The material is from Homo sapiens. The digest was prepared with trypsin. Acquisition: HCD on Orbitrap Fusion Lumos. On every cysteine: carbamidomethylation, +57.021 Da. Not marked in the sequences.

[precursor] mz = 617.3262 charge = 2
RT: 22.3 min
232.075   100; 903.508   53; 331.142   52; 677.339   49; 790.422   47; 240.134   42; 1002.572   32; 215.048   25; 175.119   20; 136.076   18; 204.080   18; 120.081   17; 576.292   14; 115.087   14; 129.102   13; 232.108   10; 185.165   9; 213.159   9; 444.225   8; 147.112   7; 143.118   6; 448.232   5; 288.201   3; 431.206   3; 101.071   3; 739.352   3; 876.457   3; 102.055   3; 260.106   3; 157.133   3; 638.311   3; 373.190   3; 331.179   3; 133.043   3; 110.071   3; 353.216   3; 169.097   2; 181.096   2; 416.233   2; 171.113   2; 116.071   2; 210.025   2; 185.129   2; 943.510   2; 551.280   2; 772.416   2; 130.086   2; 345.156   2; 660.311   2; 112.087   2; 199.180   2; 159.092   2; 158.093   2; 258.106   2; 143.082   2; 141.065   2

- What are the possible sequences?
  * ACVLLTQCLR - 99%

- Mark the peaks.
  {"175.119": "y1", "288.201": "y2", "448.232": "y3", "576.292": "y4", "677.339": "y5", "790.422": "y6", "903.508": "y7", "1002.572": "y8", "232.075": "b2", "331.142": "b3", "444.225": "b4", "158.093": "y1-NH3", "431.206": "y3-NH3", "660.311": "y5-NH3", "772.416": "y6-H2O", "204.080": "a2", "416.233": "a4", "185.165": "int(VL-CO)", "213.159": "int(VL)", "260.106": "int(CV)", "373.190": "int(CVL)", "101.071": "imm(Q)", "112.087": "imm(R-NH3)", "133.043": "imm(C(cam))"}

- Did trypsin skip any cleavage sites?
  Missed sites: 0.

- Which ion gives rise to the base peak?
  m/z 232.075 = b2; the first 2 residues (AC), charge 1+.

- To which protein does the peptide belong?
  Talin rod domain-containing protein 1 (TLNRD1, Q9H1K6), residues 298 to 307.

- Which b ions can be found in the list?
  b2, b3 and b4.